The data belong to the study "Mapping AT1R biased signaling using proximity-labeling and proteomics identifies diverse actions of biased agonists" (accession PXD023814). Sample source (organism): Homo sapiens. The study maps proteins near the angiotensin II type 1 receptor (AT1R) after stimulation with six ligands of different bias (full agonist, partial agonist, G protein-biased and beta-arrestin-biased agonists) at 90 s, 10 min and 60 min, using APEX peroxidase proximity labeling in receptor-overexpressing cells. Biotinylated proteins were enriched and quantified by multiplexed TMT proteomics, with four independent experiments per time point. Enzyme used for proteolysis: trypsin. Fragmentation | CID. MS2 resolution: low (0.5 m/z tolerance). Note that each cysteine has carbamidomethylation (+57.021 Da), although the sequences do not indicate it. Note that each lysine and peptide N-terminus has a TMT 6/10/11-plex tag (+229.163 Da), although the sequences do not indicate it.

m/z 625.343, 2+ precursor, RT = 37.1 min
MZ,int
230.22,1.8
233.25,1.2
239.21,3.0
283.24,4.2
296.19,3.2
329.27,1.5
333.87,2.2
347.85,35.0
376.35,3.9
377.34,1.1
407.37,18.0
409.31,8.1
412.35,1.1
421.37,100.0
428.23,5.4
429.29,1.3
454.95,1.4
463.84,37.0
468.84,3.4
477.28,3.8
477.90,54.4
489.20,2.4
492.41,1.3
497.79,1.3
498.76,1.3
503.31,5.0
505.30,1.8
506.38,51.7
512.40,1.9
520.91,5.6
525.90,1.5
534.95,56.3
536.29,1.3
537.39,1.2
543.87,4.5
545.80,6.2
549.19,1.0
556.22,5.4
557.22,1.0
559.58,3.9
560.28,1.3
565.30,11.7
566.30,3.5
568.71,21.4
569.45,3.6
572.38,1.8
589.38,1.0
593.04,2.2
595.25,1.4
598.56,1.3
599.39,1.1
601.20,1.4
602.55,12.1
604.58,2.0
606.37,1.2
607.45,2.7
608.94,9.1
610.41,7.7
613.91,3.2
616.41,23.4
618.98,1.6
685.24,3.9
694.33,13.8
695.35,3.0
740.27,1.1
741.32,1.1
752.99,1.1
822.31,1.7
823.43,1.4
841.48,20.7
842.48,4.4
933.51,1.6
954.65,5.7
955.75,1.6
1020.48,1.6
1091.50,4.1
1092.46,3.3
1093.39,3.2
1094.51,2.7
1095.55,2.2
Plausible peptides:
#1 VVHEFIGGY, 0.99
Modifications: only the fixed ones | Elemental formula: C57[13C]4H89N12[15N]O15 | Explained intensity: 65% | Backbone bonds with an ion: 7 of 8 | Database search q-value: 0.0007 | From protein: Fermitin family homolog 2 (FERMT2, Q96AC1) | Position in protein: 645-653 | Measured neutral mass: 1248.671 Da | Peptide ends: one end was not made by the enzyme
Fragment annotation:
ion	m/z
y3	296.19
b4++	347.85
y4	409.31
b5++	421.37
b2	428.23
b2 M+1	429.29
b6++	477.90
b7++	506.38
b8++	534.95
y5	556.22
y5 M+1	557.22
b3	565.30
b3 M+1	566.30
parent-H2O++	616.41
y6	685.24
b4	694.33
b4 M+1	695.35
b5	841.48
b5 M+1	842.48
b6	954.65
b6 M+1	955.75